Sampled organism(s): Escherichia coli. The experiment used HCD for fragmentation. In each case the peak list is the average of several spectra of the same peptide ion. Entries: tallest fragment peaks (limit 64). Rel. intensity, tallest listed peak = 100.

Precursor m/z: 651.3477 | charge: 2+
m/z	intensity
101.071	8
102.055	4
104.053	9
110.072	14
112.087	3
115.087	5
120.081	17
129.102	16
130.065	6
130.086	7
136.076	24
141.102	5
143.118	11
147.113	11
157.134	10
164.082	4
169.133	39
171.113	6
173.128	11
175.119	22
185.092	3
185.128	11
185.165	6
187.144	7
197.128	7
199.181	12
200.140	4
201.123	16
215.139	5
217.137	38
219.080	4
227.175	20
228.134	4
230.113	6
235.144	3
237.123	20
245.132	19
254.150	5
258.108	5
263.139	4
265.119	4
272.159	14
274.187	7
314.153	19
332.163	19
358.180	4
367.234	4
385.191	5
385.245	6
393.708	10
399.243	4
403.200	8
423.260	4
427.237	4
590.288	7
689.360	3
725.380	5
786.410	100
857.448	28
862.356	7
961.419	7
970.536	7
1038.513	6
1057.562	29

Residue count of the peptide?
Peptide length = 12 residues.

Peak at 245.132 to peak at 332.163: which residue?
Delta = 87.031; match: serine (S) (residue mass 87.032).

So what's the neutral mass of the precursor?
Taking the proton mass 1.00728 off the m/z and then multiplying by 2 gives 1300.681 Da.

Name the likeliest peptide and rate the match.
LMSLAPVAQSER
Certainty: 99%
Other candidates: none in contention

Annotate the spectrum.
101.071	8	imm(Q)
102.055	4	imm(E)
104.053	9	imm(M)
110.072	14	unassigned
112.087	3	imm(R-NH3)
115.087	5	unassigned
120.081	17	unassigned
129.102	16	unassigned
130.065	6	unassigned
130.086	7	unassigned
136.076	24	unassigned
141.102	5	unassigned
143.118	11	int VA-CO
147.113	11	unassigned
157.134	10	int LA-CO
164.082	4	unassigned
169.133	39	int PV-CO
171.113	6	int VA
173.128	11	int SL-CO
175.119	22	y1+
185.092	3	unassigned
185.128	11	int LA
185.165	6	unassigned
187.144	7	unassigned
197.128	7	int PV
199.181	12	unassigned
200.140	4	unassigned
201.123	16	int SL
215.139	5	unassigned
217.137	38	a2+
219.080	4	int MS
227.175	20	unassigned
228.134	4	unassigned
230.113	6	unassigned
235.144	3	unassigned
237.123	20	unassigned
245.132	19	b2+
254.150	5	int SLA-H2O
258.108	5	unassigned
263.139	4	unassigned
265.119	4	unassigned
272.159	14	int SLA
274.187	7	unassigned
314.153	19	b3-H2O+
332.163	19	b3+
358.180	4	unassigned
367.234	4	unassigned
385.191	5	unassigned
385.245	6	unassigned
393.708	10	y7++
399.243	4	unassigned
403.200	8	int MSLA
423.260	4	unassigned
427.237	4	b4-H2O+
590.288	7	y5+
689.360	3	y6+
725.380	5	unassigned
786.410	100	y7+
857.448	28	y8+
862.356	7	unassigned
961.419	7	unassigned
970.536	7	y9+
1038.513	6	unassigned
1057.562	29	y10+

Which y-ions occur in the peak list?
y1, y5, y6, y7, y8, y9 and y10.

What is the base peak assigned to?
What appears at m/z 786.410 is y7+, namely the last 7 residues (PVAQSER), charge 1+.